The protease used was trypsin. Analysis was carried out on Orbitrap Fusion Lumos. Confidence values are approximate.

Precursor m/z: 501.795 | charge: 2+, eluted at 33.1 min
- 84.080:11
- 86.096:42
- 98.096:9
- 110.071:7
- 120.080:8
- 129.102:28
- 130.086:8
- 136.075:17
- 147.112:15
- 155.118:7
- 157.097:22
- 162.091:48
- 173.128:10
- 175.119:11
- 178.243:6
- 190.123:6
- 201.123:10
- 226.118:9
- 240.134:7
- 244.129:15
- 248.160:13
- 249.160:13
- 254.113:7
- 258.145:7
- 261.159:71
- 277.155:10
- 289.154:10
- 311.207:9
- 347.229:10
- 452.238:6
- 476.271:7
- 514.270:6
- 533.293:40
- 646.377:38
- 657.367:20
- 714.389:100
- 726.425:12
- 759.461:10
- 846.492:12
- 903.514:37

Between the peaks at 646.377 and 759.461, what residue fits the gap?
The residue matching the gap of 113.084 is leucine or isoleucine (L/I), residue mass 113.084.

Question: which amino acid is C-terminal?
K, that is, lysine.

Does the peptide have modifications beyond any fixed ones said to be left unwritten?
Modifications to report: none.

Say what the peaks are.
147.112 [y1 +K], 248.160 [y2 +T], 476.271 [y4 +DI], 646.377 [y6 +GI], 759.461 [y7 +L], 244.129 [b2 +KD], 129.102 [y1-H2O], 130.086 [y1-NH3], 226.118 [b2-H2O], 84.080 [immonium K-NH3], 86.096 [immonium L/I]

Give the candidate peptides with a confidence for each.
KDLGIDITK
Certainty: confident
Other possibilities: none found

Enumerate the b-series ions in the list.
b2.